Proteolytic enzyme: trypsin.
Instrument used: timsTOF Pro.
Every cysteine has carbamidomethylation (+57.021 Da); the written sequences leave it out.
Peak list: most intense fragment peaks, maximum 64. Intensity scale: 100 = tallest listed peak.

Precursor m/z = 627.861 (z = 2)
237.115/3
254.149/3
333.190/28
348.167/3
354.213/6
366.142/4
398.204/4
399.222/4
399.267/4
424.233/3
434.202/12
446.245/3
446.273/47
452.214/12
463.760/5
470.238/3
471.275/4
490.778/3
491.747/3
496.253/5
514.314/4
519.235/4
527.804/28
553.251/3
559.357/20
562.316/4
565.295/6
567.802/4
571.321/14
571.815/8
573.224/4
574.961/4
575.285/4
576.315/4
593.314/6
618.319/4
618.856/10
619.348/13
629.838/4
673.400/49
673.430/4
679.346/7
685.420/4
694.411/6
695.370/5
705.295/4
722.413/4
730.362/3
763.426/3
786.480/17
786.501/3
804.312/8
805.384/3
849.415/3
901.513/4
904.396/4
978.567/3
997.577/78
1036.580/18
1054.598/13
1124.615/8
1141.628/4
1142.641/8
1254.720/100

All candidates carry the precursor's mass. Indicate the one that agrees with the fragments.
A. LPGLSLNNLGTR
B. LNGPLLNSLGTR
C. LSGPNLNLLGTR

Chosen: C (LSGPNLNLLGTR).

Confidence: confident
Peak identities: 333.190 [y3], 446.273 [y4], 452.214 [b5-NH3], 490.778 [y9-NH3²⁺], 527.804 [y10²⁺], 559.357 [y5], 562.316 [y11-H2O²⁺], 565.295 [b6-NH3], 571.321 [y11²⁺], 618.856 [parent-H2O²⁺], 619.348 [parent-NH3²⁺], 673.400 [y6], 679.346 [b7-NH3], 786.480 [y7], 997.577 [y9], 1036.580 [y10-H2O], 1054.598 [y10], 1124.615 [y11-NH3], 1141.628 [y11], 1254.720 [parent]